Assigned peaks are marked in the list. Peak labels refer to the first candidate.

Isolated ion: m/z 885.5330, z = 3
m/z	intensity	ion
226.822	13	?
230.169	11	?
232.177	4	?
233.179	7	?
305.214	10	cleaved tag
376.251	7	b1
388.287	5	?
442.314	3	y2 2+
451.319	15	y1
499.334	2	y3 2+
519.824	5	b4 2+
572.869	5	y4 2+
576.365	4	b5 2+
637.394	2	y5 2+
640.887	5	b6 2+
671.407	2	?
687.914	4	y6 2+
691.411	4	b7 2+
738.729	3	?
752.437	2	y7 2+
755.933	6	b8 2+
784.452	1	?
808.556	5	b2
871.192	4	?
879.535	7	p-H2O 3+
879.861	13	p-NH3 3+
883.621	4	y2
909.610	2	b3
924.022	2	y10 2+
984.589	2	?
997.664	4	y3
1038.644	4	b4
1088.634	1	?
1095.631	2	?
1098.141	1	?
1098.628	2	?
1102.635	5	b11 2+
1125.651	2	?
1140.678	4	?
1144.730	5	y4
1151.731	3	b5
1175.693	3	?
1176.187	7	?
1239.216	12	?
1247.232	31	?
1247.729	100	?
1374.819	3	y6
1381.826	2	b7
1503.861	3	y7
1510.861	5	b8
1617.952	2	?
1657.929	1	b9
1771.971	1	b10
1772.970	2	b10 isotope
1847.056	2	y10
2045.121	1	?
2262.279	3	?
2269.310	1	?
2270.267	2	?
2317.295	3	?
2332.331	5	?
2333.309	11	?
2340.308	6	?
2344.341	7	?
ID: [+304.2071]-AK[+304.2071]TELETEFNK[+304.2071]K[+304.2071] - 99%
Modified residues: a TMTpro tag on the N-terminus, a TMTpro tag on K2, a TMTpro tag on K11 and a TMTpro tag on K12; Monoisotopic mass: 2653.5797 Da; Error: -0.9 ppm; Intensity explained: 36%; Observed mass: 2653.577 Da; Residues whose order the peaks leave open: none

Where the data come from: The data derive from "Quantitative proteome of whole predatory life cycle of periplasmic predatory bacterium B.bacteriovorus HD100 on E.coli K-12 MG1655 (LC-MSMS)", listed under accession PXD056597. Derived from Bdellovibrio bacteriovorus HD100. Experimental condition: strain: HD100 and K-12 MG1655; material: cell pellet; genotype: wild type; medium: Ca/HEPES buffer. Digestion protease: trypsin. Measurements were performed with Orbitrap Fusion Lumos as the instrument.